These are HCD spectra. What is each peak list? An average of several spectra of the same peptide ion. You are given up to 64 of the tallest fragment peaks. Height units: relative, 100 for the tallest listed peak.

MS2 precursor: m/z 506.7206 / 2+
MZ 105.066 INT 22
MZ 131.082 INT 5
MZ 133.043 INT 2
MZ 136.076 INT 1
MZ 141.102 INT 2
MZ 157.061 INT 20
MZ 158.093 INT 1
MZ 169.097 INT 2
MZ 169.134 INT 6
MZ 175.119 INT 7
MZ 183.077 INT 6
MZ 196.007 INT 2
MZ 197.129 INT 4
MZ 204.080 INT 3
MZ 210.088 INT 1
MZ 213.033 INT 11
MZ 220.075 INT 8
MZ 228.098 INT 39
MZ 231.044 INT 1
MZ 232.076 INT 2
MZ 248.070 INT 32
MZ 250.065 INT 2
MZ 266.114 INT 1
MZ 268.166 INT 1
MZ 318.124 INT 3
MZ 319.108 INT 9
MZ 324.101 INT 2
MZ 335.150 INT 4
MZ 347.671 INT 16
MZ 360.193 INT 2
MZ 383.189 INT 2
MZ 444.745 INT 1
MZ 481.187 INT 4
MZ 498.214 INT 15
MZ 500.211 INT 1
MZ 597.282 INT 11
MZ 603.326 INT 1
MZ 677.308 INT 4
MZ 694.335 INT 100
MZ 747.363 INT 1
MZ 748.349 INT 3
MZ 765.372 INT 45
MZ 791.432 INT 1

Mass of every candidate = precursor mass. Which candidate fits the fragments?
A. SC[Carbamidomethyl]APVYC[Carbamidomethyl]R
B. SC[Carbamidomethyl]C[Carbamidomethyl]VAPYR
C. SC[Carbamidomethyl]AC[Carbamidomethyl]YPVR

SC[Carbamidomethyl]APVYC[Carbamidomethyl]R, listed as A.

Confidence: 0.99
Peaks accounted for:
m/z 175.119: y1
m/z 335.150: y2
m/z 498.214: y3
m/z 597.282: y4
m/z 694.335: y5
m/z 347.671: y5++
m/z 765.372: y6
m/z 383.189: y6++
m/z 248.070: b2
m/z 319.108: b3
m/z 158.093: y1-NH3
m/z 318.124: y2-NH3
m/z 481.187: y3-NH3
m/z 677.308: y5-NH3
m/z 748.349: y6-NH3
m/z 220.075: a2
m/z 141.102: internal AP-CO
m/z 169.097: internal AP
m/z 169.134: internal PV-CO
m/z 197.129: internal PV
m/z 204.080: internal C[Carbamidomethyl]A-CO
m/z 232.076: internal C[Carbamidomethyl]A
m/z 268.166: internal APV
m/z 324.101: internal YC[Carbamidomethyl]
m/z 360.193: internal PVY
m/z 133.043: C(cam) immonium
m/z 136.076: Y immonium